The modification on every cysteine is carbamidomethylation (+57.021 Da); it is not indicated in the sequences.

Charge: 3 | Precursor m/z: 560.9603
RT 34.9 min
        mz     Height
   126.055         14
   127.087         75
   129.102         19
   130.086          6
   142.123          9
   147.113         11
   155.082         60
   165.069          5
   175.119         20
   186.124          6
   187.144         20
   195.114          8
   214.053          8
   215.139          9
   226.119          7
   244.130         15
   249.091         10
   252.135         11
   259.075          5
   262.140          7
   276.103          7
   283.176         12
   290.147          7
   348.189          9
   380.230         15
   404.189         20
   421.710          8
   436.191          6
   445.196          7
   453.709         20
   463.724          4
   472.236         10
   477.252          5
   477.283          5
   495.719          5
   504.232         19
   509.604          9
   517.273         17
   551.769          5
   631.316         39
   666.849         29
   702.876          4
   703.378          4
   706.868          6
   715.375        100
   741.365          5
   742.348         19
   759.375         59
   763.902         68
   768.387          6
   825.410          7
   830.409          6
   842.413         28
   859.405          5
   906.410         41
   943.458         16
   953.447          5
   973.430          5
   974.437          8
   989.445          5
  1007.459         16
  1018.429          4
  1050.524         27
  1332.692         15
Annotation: {"y1+": 147.11, "y4+": 348.19, "y8+": 768.39, "y9+": 825.41, "y11+": 1050.52, "y14+": 1332.69, "y14++": 666.85, "y15++": 715.38, "y15+++": 477.25, "y16++": 763.90, "y16+++": 509.60, "b2+": 155.08, "b3+": 252.14, "y1-H2O+": 129.10, "y1-NH3+": 130.09, "y15-NH3++": 706.87, "b17-NH3++": 759.38, "a2+": 127.09, "int. GK": 186.12, "int. PP": 195.11, "int. PQ": 226.12, "int. PGK": 283.18, "int. PPGK": 380.23, "int. PPPGK": 477.28}
Leading candidate: GPPPPGKPQGPPPQ(deam)GGSK
How sure: fairly confident
Modified residues: deamidation on Q14; Molecular formula: C75H117N21O23; Calculated mass: 1679.8631 Da; Error: -2.4 ppm; Cleavages seen: 8 of 17; Protein's organism: Homo sapiens; Measured neutral mass: 1679.859 Da; Order not shown by the fragments: G1-P2, P5-K7, P8-Q9, P11-Q14, G15-S17

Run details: The analysed material came from Homo sapiens. Fragmented using HCD.